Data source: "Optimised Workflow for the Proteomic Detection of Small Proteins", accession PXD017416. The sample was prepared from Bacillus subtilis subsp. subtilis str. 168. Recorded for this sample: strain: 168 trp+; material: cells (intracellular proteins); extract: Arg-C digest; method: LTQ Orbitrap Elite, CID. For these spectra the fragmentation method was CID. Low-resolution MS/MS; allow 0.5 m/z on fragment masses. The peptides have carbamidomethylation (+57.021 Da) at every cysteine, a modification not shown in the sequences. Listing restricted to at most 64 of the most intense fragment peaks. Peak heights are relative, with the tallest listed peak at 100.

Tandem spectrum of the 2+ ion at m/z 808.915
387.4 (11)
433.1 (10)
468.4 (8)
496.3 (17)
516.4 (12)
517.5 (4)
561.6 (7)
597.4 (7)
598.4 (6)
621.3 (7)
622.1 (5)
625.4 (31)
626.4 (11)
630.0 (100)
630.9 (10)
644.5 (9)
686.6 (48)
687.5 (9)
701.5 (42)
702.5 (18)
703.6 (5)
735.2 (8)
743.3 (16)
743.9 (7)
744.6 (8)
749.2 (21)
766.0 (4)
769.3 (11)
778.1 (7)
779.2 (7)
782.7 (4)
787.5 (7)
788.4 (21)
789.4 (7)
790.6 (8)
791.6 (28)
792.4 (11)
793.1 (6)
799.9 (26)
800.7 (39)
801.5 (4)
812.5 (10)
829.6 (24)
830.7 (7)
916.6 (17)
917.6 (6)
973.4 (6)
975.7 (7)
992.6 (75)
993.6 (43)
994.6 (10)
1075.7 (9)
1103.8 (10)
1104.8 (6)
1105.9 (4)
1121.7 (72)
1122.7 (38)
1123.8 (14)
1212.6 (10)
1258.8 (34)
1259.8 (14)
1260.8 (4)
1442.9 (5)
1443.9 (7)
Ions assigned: 387.4: y3 | 516.4: y4 | 644.5: y5 | 701.5: y6 | 829.6: y7 | 992.6: y8 | 1121.7: y9 | 561.6: y9++ | 1258.8: y10 | 630.0: y10++ | 686.6: y11++ | 496.3: b4 | 625.4: b5 | 788.4: b6 | 916.6: b7 | 973.4: b8 | 1442.9: b12 | 812.5: y7-NH3 | 975.7: y8-NH3 | 1212.6: b10-H2O | 468.4: a4 | 597.4: a5 | 799.9: prec-H2O++ | 517.5: y4 isotope | 702.5: y6 isotope | 789.4: b6 isotope | 830.7: y7 isotope | 917.6: b7 isotope | 993.6: y8 isotope | 1122.7: y9 isotope | 1259.8: y10 isotope
Likeliest peptide: MNIHEYQGKEVLR [very strong, 99%]
Modified residues: none
Intensity explained: 69%
Backbone bonds with an ion: 10 of 12
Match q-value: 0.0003
Organism: Bacillus subtilis
Order taken from the database: M1-N2, V11-L12